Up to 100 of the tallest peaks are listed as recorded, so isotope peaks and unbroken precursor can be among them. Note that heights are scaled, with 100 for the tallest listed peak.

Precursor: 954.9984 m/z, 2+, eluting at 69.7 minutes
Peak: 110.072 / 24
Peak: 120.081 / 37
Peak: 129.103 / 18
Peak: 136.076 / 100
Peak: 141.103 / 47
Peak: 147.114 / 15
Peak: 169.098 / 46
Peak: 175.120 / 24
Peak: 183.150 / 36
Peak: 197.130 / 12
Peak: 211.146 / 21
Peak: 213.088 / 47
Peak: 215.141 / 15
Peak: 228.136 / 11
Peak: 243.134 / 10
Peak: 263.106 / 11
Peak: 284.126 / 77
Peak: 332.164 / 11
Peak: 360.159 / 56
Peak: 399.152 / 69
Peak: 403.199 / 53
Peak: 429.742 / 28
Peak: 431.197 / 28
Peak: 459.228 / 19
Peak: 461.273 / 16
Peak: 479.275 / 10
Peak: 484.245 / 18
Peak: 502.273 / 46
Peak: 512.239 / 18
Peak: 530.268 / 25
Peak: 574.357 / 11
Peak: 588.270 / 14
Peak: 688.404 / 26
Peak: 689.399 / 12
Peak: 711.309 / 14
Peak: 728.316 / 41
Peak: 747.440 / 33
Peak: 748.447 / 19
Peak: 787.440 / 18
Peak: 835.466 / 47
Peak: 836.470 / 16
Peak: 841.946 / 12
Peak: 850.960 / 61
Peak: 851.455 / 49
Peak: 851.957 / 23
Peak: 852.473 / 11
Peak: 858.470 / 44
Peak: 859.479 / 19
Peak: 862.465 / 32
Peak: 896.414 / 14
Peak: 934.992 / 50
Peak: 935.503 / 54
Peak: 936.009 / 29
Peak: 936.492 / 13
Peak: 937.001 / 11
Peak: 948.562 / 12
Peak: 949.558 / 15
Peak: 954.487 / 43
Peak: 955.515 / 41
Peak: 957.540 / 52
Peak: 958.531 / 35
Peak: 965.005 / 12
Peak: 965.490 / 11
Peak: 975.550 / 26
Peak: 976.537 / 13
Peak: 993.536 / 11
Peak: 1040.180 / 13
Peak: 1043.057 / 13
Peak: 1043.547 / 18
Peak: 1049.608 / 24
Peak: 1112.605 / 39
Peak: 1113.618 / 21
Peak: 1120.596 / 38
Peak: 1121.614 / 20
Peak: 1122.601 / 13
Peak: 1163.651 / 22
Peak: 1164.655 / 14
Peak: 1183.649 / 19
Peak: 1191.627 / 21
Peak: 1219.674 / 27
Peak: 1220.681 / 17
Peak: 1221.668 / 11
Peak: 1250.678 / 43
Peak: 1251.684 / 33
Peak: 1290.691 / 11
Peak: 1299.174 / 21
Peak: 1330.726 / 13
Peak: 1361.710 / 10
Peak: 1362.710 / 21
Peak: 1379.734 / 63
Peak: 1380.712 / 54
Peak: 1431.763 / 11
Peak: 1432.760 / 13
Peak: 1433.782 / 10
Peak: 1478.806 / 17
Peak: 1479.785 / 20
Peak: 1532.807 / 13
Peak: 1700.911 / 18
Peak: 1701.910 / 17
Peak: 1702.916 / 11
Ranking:
#1 APDFVESNTIFNLNTVK - 0.90
PTMs: none; Molecular formula: C86H133N21O28; Theoretical neutral mass: 1907.9629 Da; Mass error: +10.1 ppm; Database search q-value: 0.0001; Order not fixed by the main ion series: A1-P2, N14-V16
Fragment annotation: b3 284.126, y12 1379.734, internal PDF 360.159, a4 403.199, a2 141.103, y7 835.466, b2 169.098, a5 502.273, y11 1250.678, b7-H2O 728.316, F immonium 120.081, y11 13C 1251.684, b4 431.197, y6 688.404, b5 530.268, y9 1049.608, y10 1163.651, y12-NH3 1362.710, internal PDFV 459.228, y1-H2O 129.103, y13 1478.806, y4 461.273, y7 13C 836.470, y1 147.114, y8 13C 949.558, internal PDFVE 588.270, y10 13C 1164.655, y8 948.562, y5 574.357, y12-H2O 1361.710

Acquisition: Source organism: Saccharomyces cerevisiae. Conditions of this sample: material: mitochondria; genotype: fmp40 deletion; method: Orbitrap Exploris 480, DDA positive mode. The peptides result from digestion with trypsin. Which fragmentation method? HCD.